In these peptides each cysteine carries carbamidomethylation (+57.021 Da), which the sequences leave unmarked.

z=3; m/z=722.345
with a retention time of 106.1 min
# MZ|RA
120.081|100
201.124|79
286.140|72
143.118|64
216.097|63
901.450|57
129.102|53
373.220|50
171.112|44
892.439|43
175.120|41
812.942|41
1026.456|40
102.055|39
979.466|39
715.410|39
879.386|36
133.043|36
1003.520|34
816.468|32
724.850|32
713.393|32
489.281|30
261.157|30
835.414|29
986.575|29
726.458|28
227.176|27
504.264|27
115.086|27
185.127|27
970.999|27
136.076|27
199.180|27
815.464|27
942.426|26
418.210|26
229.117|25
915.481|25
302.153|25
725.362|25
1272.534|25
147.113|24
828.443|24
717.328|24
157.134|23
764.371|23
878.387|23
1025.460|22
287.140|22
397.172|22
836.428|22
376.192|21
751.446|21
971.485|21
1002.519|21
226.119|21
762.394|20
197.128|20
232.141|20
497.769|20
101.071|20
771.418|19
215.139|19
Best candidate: TNIECVPAGPFSGPM[Oxidation]VVSMR
Confidence: 0.60
Close rivals: TNIECVPAGPFSGPMVVSM[Oxidation]R (prob. 0.30)
Fragment assignments for the first candidate: 102.055 [imm E], 120.081 [imm F], 133.043 [imm C(cam)], 175.120 [y1], 216.097 [b2], 226.119 [int(PAG)], 418.210 [y7 2+], 717.328 [b6], 724.850 [y14 2+], 771.418 [y7-CH4SO], 828.443 [y8-CH4SO], 835.414 [y7], 892.439 [y8], 942.426 [b9], 979.466 [y9]

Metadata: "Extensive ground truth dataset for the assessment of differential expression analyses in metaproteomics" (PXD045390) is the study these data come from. Digestion protease: trypsin. The peptide ions were fragmented by HCD; the mass spectrometer was Orbitrap Exploris 480.